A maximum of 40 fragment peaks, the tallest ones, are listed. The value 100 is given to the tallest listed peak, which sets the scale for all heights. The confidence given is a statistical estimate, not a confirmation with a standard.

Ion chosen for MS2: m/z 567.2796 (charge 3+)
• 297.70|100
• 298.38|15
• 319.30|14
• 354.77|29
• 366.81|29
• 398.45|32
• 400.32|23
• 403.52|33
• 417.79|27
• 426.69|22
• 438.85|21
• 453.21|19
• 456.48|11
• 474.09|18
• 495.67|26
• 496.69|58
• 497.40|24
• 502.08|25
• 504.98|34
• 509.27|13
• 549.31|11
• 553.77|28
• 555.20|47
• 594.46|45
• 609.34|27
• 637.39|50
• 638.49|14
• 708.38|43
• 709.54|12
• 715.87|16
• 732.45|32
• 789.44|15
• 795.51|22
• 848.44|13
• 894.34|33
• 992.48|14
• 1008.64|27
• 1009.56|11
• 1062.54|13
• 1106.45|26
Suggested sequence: RLPGAGGVSGSS[+79.9663]PPPGAR [75%]; alternatively RLPGAGGVSGS[+79.9663]SPPPGAR [25%]
Positional isomers that this scan does not fully resolve.
Peaks accounted for under the best match: {"297.70": "y6++", "496.69": "y10++", "594.46": "y6", "708.38": "b8", "504.98": "b12-H3PO4++", "398.45": "b9++", "354.77": "b8++", "553.77": "b12++ or b13-H3PO4++", "1008.64": "b12-H3PO4", "609.34": "b7", "417.79": "b10-H2O++", "1106.45": "b12", "497.40": "y5", "400.32": "y4", "426.69": "b10++", "795.51": "b9", "453.21": "y9++", "715.87": "y16++", "992.48": "y10", "848.44": "y8", "709.54": "b8 isotope", "1009.56": "b12-H3PO4 isotope"}

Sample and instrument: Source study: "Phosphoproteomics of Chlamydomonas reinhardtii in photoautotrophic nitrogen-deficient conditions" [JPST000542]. The study asks which phosphorylation events depend on the kinase TAR1 in Chlamydomonas reinhardtii under photoautotrophic nitrogen-deficient conditions with air containing 5% CO2. Wild type, the tar1-1 mutant and a third line (C1, probably a complemented line) were sampled at 0, 0.5 and 6 h, with four replicates each, for phosphoproteomics. Sample details: organism: Chlamydomonas reinhardtii; material: cells; genotype: wild type; medium: photoautotrophic, nitrogen-deficient, air with 5% CO2. Proteolysis was carried out with trypsin. Acquired on LTQ Orbitrap. Fragment masses are of low resolution, good to about 0.5 m/z.